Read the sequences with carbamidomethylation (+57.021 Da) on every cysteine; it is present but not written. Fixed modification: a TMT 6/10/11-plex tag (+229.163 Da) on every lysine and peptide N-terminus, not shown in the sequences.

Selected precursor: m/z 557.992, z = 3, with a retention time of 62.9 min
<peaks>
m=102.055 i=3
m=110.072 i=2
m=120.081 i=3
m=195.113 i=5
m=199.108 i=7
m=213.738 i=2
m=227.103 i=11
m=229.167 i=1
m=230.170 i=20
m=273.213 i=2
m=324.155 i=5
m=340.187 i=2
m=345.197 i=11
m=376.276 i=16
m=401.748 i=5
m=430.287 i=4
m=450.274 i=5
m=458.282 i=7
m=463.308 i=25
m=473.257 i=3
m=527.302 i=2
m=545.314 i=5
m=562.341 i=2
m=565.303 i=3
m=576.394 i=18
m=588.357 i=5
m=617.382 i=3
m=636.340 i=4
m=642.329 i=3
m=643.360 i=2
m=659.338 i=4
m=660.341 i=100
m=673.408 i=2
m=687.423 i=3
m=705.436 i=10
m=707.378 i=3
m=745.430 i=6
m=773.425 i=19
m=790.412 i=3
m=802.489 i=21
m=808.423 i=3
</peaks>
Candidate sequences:
1) DISDLPPELSK	very strong
Modifications: only the fixed ones; Chemical formula: C69[13C]8H128N14[15N]2O24; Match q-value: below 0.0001; Protein's organism: Mus musculus; Neutral mass: 1670.954 Da; Order not fixed by the main ion series: none
Annotated peaks: 102.055 Imm-E; 195.113 int PP; 199.108 int PE-CO; 227.103 int PE; 230.170 tag ion; 324.155 int PPE; 340.187 int PEL; 345.197 b(1); 376.276 y(1); 401.748 y(5)^2+; 430.287 a(2); 450.274 y(6)^2+; 458.282 b(2); 463.308 y(2); 527.302 b(3)-H2O; 545.314 b(3); 576.394 y(3); 642.329 b(4)-H2O; 660.341 b(4); 687.423 y(4)-H2O; 705.436 y(4); 745.430 a(5); 773.425 b(5); 802.489 y(5)

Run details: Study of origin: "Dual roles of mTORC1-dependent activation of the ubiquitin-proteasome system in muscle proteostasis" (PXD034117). The sample was sourced from Mus musculus. Proteomics of mouse muscle with chronic mTORC1 stimulation through muscle-specific Tsc1 deletion, with or without PKB/Akt stimulation, compared with controls. The study tests how mTORC1 drives ubiquitin-proteasome system stimulation and muscle atrophy. Sample conditions: material: skeletal muscle. Digestion of the proteins employed trypsin. The data come from Q Exactive HF.